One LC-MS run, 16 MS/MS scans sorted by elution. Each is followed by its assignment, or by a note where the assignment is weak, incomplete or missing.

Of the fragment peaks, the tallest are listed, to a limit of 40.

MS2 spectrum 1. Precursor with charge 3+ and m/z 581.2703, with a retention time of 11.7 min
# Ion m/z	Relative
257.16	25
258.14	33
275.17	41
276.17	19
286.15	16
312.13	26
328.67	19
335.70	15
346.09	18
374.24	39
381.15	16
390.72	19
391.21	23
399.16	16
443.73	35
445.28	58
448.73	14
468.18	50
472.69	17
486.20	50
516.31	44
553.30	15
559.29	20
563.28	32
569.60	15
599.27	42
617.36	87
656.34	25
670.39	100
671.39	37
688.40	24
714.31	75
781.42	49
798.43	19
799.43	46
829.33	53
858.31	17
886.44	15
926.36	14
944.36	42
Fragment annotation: -
Best candidate: none found

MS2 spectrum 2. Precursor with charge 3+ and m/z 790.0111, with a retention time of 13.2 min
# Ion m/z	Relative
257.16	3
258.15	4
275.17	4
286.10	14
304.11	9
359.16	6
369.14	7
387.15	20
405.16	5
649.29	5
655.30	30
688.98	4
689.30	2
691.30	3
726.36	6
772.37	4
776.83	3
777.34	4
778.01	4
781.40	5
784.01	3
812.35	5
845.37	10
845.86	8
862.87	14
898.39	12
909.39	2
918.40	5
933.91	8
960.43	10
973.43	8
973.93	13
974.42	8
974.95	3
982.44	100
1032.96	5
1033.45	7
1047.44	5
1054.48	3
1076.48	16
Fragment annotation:
m/z 257.16: y2-H2O
m/z 258.15: y2-NH3
m/z 275.17: y2
m/z 286.10: b3-H2O
m/z 304.11: b3
m/z 387.15: b4-H2O
m/z 405.16: b4
m/z 688.98: y21 3+
m/z 776.83: y15 2+
m/z 777.34: y15 2+ M+1
m/z 784.01: prec-H2O 3+
m/z 812.35: y16 2+
m/z 862.87: y17 2+
m/z 898.39: y18 2+
m/z 933.91: y19 2+
m/z 973.43: y20-H2O 2+
m/z 973.93: y20-NH3 2+
m/z 982.44: y20 2+
m/z 1032.96: y21 2+
m/z 1076.48: y22 2+
Best candidate: TDSTPAATATAPGASANPQTEDQK, carrying a calcium ion in place of two protons (+37.947 Da) at an undetermined site
Estimated confidence: 40%

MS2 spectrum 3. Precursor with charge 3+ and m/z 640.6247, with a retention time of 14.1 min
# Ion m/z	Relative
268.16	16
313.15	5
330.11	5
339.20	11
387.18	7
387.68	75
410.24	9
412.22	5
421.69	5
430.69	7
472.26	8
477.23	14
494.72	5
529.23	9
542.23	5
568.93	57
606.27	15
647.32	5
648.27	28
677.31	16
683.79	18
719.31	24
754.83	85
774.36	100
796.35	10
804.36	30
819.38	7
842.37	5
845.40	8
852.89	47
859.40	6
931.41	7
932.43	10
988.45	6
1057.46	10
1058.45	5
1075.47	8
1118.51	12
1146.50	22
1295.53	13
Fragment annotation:
m/z 268.16: APV internal
m/z 313.15: b4
m/z 339.20: APVA internal
m/z 387.68: y8 2+
m/z 410.24: PVAAA internal
m/z 412.22: b5
m/z 477.23: y5
m/z 568.93: y18 3+
m/z 606.27: y6
m/z 648.27: y13 2+
m/z 677.31: y7
m/z 683.79: y14 2+
m/z 719.31: y15 2+
m/z 754.83: y16 2+
m/z 774.36: y8
m/z 804.36: y17 2+
m/z 845.40: y9
m/z 852.89: y18 2+
m/z 859.40: b10
m/z 932.43: y10
m/z 1057.46: b12-H2O
m/z 1075.47: b12
m/z 1118.51: a13
m/z 1146.50: b13
m/z 1295.53: y13
Best candidate: SGAPVAAAPDESAPAEGGSEK, carrying a sodium ion in place of a proton (+21.982 Da) at an undetermined site
Estimated confidence: 90%

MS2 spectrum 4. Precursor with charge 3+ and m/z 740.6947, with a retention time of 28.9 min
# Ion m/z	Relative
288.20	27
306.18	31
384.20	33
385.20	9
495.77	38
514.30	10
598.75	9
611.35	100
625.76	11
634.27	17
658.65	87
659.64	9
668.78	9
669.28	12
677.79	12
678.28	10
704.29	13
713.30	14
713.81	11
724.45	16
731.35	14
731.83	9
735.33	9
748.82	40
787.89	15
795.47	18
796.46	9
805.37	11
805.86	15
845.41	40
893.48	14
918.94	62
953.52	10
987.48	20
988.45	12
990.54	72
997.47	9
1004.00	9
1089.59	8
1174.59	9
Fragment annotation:
m/z 288.20: y2
m/z 306.18: y5 2+
m/z 384.20: b3
m/z 514.30: y4
m/z 598.75: b11 2+
m/z 611.35: y5
m/z 634.27: b12 2+
m/z 658.65: y19 3+
m/z 668.78: b13-H2O 2+
m/z 669.28: b13-H2O 2+ M+1
m/z 677.79: b13 2+
m/z 704.29: b14-H2O 2+
m/z 713.30: b14 2+
m/z 724.45: y6
m/z 748.82: b15 2+
m/z 787.89: y16 2+
m/z 795.47: y7
m/z 805.37: b16 2+
m/z 845.41: y17 2+
m/z 918.94: y18 2+
m/z 987.48: y19 2+
m/z 988.45: b9
Best candidate: FVHFDSSAPDAASAALPPELR and a sodium ion in place of a proton (+21.982 Da), position not fixed by the fragments
Estimated confidence: 90%

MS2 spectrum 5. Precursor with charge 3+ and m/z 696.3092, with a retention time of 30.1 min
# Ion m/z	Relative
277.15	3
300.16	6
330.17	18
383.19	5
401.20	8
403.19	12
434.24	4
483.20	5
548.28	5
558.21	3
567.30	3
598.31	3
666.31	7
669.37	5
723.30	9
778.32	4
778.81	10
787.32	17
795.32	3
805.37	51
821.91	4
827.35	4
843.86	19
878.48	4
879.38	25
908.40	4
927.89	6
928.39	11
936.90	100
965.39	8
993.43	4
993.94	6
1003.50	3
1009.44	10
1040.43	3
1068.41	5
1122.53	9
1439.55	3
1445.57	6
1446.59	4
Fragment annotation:
m/z 300.16: LDA internal
m/z 330.17: b3
m/z 383.19: b4-H2O
m/z 401.20: b4
m/z 403.19: y6 2+
m/z 434.24: y3
m/z 483.20: y7 2+
m/z 548.28: y4
m/z 558.21: PC(+57.02)NW internal
m/z 723.30: y11 2+
m/z 778.32: y12-H2O 2+
m/z 778.81: y12-NH3 2+
m/z 787.32: y12 2+
m/z 805.37: y6
m/z 843.86: y13 2+
m/z 879.38: y14 2+
m/z 927.89: y15-H2O 2+
m/z 928.39: y15-NH3 2+
m/z 936.90: y15 2+
m/z 965.39: y7
m/z 993.43: y16 2+
m/z 993.94: y16 2+ M+1
m/z 1009.44: b9
m/z 1122.53: b10
m/z 1445.57: y11
Best candidate: TLDALQTDELC(+57.02)PC(+57.02)NWTK and a sodium ion in place of a proton (+21.982 Da), position not fixed by the fragments
Estimated confidence: 90%

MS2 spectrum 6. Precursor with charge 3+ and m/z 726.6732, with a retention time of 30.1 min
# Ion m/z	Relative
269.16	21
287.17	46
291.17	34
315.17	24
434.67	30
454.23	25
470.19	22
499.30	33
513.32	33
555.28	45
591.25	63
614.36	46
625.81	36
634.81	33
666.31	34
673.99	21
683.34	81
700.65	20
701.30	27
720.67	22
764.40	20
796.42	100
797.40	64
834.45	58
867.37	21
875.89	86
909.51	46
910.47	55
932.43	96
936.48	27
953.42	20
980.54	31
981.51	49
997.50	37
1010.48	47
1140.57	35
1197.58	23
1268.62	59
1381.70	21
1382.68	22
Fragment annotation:
m/z 287.17: a4
m/z 315.17: b4
m/z 513.32: y5
m/z 614.36: y6
m/z 673.99: y19 3+
m/z 720.67: prec-H2O 3+
m/z 834.45: y8
m/z 867.37: y16-NH3 2+
m/z 875.89: y16 2+
m/z 932.43: y17 2+
m/z 997.50: y9
m/z 1010.48: y19 2+
Best candidate: GTGVISAEDAIEYGYTGPALR plus a calcium ion in place of two protons (+37.947 Da), site not determined
Estimated confidence: 40%

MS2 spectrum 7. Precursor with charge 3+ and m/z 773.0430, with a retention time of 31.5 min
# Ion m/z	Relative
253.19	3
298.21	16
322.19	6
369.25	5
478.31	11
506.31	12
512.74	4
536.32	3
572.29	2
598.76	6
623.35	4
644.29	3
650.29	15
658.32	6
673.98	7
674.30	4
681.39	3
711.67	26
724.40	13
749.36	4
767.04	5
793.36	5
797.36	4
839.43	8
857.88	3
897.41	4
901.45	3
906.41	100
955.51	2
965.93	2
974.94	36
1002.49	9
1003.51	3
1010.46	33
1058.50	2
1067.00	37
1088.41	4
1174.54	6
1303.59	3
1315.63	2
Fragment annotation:
m/z 298.21: b3
m/z 322.19: LAH internal
m/z 369.25: b4
m/z 478.31: a5
m/z 506.31: b5
m/z 536.32: y4
m/z 572.29: b10 2+
m/z 623.35: y5
m/z 658.32: b12 2+
m/z 673.98: y17 3+
m/z 711.67: y18 3+
m/z 724.40: y6
m/z 749.36: y19 3+
m/z 767.04: prec-H2O 3+
m/z 797.36: b14 2+
m/z 839.43: y7
m/z 857.88: y14 2+
m/z 897.41: y15-H2O 2+
m/z 901.45: b8
m/z 906.41: y15 2+
m/z 965.93: y16-H2O 2+
m/z 974.94: y16 2+
m/z 1002.49: y8
m/z 1010.46: y17 2+
m/z 1067.00: y18 2+
m/z 1174.54: y10
m/z 1303.59: y11
m/z 1315.63: b12
Best candidate: AILAHPEFIEGDYDTSFLTR and a sodium ion in place of a proton (+21.982 Da), position not fixed by the fragments
Estimated confidence: 90%

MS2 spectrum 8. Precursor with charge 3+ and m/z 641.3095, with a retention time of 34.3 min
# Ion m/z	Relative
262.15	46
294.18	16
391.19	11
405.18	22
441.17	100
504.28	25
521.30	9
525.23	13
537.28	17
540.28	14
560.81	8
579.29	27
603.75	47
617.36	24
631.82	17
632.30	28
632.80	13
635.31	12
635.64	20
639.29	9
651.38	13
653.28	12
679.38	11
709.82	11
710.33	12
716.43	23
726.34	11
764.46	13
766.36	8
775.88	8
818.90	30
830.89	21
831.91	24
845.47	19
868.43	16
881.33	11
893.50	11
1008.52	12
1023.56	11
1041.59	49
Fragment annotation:
m/z 262.15: y2
m/z 391.19: y3
m/z 504.28: y4
m/z 521.30: y9 2+
m/z 579.29: y16 3+
m/z 617.36: y5
m/z 635.31: prec-H2O 3+
m/z 635.64: prec-NH3 3+
m/z 716.43: y6
m/z 818.90: y15 2+
m/z 845.47: y7
m/z 868.43: y16 2+
m/z 881.33: b9
m/z 1041.59: y9
Best candidate: GEVSVQAGDPVEVLLESR and a calcium ion in place of two protons (+37.947 Da), position not fixed by the fragments
Estimated confidence: 90%

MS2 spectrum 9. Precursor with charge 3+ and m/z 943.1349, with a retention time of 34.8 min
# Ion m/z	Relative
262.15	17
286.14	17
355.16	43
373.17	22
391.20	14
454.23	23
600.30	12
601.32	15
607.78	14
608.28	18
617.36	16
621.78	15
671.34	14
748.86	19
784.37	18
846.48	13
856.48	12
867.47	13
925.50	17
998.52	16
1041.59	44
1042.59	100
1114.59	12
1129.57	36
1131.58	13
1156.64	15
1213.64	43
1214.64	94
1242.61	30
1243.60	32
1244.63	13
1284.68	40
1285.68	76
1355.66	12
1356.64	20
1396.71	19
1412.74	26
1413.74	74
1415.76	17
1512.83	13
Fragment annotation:
m/z 601.32: y5
m/z 621.78: b10 2+
m/z 784.37: b14-NH3 2+
m/z 856.48: y8
m/z 1129.57: y11
m/z 1396.71: y14-H2O
Best candidate: LFENHPEM(+15.99)DIIGTALSGEAALEEVPK at M+1
Estimated confidence: 55%

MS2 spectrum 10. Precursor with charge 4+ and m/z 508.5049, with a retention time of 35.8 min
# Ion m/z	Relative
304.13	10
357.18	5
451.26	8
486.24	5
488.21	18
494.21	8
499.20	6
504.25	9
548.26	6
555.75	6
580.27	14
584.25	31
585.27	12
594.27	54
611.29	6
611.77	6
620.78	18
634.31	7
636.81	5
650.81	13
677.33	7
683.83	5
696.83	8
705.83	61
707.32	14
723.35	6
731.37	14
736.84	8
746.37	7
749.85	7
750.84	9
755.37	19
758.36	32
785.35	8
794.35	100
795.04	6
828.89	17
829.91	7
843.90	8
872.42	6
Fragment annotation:
m/z 357.18: b4-H2O
m/z 488.21: PFQD internal
m/z 504.25: prec-NH3 4+
m/z 585.27: y10 2+
m/z 611.77: y11-H2O 2+
m/z 620.78: y11 2+
m/z 634.31: y5
m/z 677.33: y12 2+
m/z 696.83: y13-H2O 2+
m/z 705.83: y13 2+
m/z 731.37: y6
m/z 746.37: y14-H2O 2+
m/z 755.37: y14 2+
m/z 828.89: y15 2+
m/z 872.42: y16 2+
Best candidate: TVSSFVGLATGELPFQDPK plus a potassium ion in place of a proton (+37.956 Da), site not determined
Estimated confidence: 90%

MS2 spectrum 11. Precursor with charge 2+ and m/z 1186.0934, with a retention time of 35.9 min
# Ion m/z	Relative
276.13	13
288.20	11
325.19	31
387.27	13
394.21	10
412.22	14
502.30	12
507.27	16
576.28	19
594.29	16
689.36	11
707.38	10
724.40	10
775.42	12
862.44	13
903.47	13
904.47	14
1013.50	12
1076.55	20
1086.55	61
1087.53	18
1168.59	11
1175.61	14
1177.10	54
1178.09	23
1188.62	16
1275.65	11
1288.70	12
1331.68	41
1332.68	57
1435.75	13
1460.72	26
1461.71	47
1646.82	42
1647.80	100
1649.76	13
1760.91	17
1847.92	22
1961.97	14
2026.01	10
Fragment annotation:
m/z 288.20: y2
m/z 325.19: PLN internal
m/z 387.27: y3
m/z 412.22: PLNS internal
m/z 502.30: y4
m/z 594.29: b6-NH3
m/z 707.38: b7-NH3
m/z 724.40: b7
m/z 775.42: y6
m/z 903.47: y7
m/z 904.47: y7 M+1
m/z 1086.55: y19 2+
m/z 1177.10: prec-H2O 2+
m/z 1188.62: y10
m/z 1275.65: y11
m/z 1332.68: y12
m/z 1461.71: y13
m/z 1647.80: y14
m/z 1760.91: y15
m/z 1847.92: y16
m/z 1961.97: y17
Best candidate: QAPLNSIWEGSGN(+0.98)IQC(+57.02)LDVLR
Estimated confidence: 80%
Could also be: QAPLNSIWEGSGNIQ(+0.98)C(+57.02)LDVLR (10%)
Positional isomers that this scan does not fully resolve.

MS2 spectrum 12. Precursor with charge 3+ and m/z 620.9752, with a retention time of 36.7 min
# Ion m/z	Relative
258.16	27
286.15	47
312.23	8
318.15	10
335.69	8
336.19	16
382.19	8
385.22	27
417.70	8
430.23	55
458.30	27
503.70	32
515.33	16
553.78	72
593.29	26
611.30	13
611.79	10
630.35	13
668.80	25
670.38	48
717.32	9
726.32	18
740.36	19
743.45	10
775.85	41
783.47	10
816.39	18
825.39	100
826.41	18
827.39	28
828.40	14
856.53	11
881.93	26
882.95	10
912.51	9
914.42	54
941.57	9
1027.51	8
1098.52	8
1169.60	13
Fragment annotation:
m/z 318.15: b3
m/z 430.23: y4
m/z 593.29: y5
m/z 740.36: y6
m/z 816.39: b9-H2O
m/z 827.39: y7
m/z 914.42: y8
m/z 1027.51: y9
m/z 1169.60: y11
Best candidate: SMVSSTVAALSSFYPDAK
Estimated confidence: 90%

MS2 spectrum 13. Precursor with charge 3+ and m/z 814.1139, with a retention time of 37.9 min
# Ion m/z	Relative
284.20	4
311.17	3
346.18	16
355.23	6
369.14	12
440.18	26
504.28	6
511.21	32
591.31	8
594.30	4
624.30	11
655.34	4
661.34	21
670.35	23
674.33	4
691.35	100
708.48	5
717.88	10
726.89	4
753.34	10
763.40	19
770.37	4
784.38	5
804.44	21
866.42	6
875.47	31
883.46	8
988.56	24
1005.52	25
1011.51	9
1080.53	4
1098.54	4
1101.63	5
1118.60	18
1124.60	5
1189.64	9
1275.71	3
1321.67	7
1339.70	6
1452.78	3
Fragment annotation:
m/z 346.18: y6 2+
m/z 355.23: b3
m/z 594.30: y5
m/z 655.34: b6
m/z 674.33: y6-NH3
m/z 691.35: y6
m/z 784.38: b7
m/z 804.44: y7
m/z 866.42: b8-NH3
m/z 875.47: y8
m/z 883.46: b8
m/z 988.56: y9
m/z 1011.51: b9
m/z 1101.63: y10
m/z 1124.60: b10
m/z 1321.67: b12-H2O
m/z 1339.70: b12
m/z 1452.78: b13
Best candidate: IQLN(+0.98)GQEVQLNTLLALPAGQYR
Estimated confidence: 95%

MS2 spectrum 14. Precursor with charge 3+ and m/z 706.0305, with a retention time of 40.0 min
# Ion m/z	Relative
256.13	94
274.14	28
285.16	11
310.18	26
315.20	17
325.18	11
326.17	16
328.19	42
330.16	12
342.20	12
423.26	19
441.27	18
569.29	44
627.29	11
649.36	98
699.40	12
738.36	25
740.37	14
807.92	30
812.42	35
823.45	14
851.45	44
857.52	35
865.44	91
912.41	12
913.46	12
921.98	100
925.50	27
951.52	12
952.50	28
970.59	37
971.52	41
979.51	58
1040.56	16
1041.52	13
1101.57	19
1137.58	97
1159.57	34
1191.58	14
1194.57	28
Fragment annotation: -
Best candidate: no confident match

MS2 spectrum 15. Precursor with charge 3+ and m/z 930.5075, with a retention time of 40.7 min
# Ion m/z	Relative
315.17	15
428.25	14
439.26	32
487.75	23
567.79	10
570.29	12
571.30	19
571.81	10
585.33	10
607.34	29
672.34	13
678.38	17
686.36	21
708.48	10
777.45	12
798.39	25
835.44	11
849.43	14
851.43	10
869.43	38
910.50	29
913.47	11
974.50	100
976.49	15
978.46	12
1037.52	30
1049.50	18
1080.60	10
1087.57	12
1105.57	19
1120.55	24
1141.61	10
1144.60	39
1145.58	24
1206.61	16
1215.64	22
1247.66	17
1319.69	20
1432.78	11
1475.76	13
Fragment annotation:
m/z 315.17: a3
m/z 439.26: PILD internal
m/z 487.75: y9 2+
m/z 570.29: b6
m/z 607.34: PAPILD internal
m/z 798.39: b8
m/z 851.43: b9-H2O
m/z 869.43: b9
m/z 910.50: y9-CH4SO
m/z 974.50: y9
m/z 1037.52: b11
m/z 1080.60: y11-CH4SO
m/z 1087.57: y10
m/z 1144.60: y11
m/z 1215.64: y12
m/z 1247.66: b13
m/z 1475.76: b15
Best candidate: QVDAGVEVAPAPILDVAGLPNDLM(+15.99)AAVK
Estimated confidence: 90%

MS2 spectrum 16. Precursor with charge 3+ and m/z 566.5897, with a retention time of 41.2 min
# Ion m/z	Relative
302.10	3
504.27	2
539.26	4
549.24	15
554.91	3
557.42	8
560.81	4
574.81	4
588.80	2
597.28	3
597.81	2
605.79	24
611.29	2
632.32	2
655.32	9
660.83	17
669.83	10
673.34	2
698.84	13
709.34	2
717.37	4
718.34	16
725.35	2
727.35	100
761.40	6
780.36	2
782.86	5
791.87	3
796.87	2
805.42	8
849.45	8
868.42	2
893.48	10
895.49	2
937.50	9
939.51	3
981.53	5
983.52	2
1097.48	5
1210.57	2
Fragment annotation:
m/z 302.10: b3
m/z 1097.48: y12
m/z 1210.57: y13
Best candidate: DEGSVLGGVGLGSLLGDD and a calcium ion in place of two protons (+37.947 Da), position not fixed by the fragments
Estimated confidence: 40%

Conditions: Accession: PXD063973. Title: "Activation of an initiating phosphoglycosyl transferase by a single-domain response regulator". This sample is of Myxococcus xanthus DK 1622 origin. Sample details: strain: DK1622 background; material: cells. Enzyme used for proteolysis: trypsin. Mass spectrometer: Orbitrap Exploris 480. Fragmentation method: HCD.